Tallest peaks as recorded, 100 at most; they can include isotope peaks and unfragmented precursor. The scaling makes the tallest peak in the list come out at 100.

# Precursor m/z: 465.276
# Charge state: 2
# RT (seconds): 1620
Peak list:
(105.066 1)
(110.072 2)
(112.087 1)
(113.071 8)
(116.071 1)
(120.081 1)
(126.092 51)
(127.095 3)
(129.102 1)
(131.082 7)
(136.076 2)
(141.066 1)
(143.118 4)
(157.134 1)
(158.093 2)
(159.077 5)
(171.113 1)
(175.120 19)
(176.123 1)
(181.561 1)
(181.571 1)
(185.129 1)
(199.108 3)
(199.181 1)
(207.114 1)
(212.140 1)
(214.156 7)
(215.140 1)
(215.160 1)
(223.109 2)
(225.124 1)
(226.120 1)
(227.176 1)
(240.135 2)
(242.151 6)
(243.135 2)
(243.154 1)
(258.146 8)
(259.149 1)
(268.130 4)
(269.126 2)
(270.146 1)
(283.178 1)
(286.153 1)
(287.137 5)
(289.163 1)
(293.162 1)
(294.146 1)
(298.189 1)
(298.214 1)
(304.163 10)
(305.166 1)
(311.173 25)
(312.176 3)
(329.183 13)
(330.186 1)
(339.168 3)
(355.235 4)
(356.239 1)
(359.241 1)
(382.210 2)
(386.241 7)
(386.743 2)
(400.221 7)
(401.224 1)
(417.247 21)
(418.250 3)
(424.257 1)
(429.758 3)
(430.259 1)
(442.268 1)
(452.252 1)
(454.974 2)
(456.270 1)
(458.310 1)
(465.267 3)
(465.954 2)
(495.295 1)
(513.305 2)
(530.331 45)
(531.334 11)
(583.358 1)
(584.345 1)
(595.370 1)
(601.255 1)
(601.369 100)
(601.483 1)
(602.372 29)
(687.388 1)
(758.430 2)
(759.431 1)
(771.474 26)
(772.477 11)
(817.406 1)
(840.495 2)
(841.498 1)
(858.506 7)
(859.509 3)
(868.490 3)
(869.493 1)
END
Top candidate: ASK(+42.01)ALIER, secure
Mods: acetylation on K3
Molecular formula: C40H72N12O13
Intensity explained: 88%
Bonds covered: 7 of 7
Observed mass: 928.537 Da
Residues the ladder does not order: none
Peak annotations:
112.09 → immonium R-NH3
126.09 → immonium K(ac)-NH3
127.10 → immonium K(ac)-NH3 isotope
131.08 → a2
141.07 → b2-H2O
143.12 → immonium K(ac)
157.13 → int AL-CO
158.09 → y1-NH3
159.08 → b2
175.12 → y1
176.12 → y1 isotope
185.13 → int AL
199.18 → int LI-CO
214.16 → int K(+42.01)A-CO
215.14 → int IE-CO
215.16 → int K(+42.01)A-CO isotope
225.12 → int IE-H2O
227.18 → int LI
240.14 → int SK(+42.01)-H2O
242.15 → int K(+42.01)A
243.14 → int IE
243.15 → int K(+42.01)A isotope
258.15 → int SK(+42.01)
259.15 → int SK(+42.01) isotope
286.15 → y2-H2O
287.14 → y2-NH3
298.21 → int ALI
304.16 → y2
305.17 → y2 isotope
311.17 → b3-H2O
312.18 → b3-H2O isotope
329.18 → b3
330.19 → b3 isotope
355.24 → int K(+42.01)AL
356.24 → int K(+42.01)AL isotope
382.21 → b4-H2O
386.24 → y6++
386.74 → y6++ isotope
400.22 → b4
401.22 → b4 isotope
417.25 → y3
418.25 → y3 isotope
429.76 → y7++
430.26 → y7++ isotope
442.27 → int SK(+42.01)AL
456.27 → parent-H2O++
495.30 → b5-H2O
513.31 → b5
530.33 → y4
531.33 → y4 isotope
583.36 → y5-H2O
584.35 → y5-NH3
601.37 → y5
602.37 → y5 isotope
771.47 → y6
772.48 → y6 isotope
840.50 → y7-H2O
841.50 → y7-H2O isotope
858.51 → y7
859.51 → y7 isotope

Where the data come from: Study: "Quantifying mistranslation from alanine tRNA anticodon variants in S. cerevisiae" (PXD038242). The sample was obtained from Saccharomyces cerevisiae. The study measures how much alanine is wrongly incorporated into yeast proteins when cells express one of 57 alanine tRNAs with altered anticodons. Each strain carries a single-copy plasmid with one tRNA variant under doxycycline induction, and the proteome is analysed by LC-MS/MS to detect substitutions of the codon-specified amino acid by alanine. Sample details: material: cells; medium: medium lacking leucine and uracil. Digestion of the proteins employed trypsin. Fragmentation by HCD; spectra measured on Orbitrap Eclipse.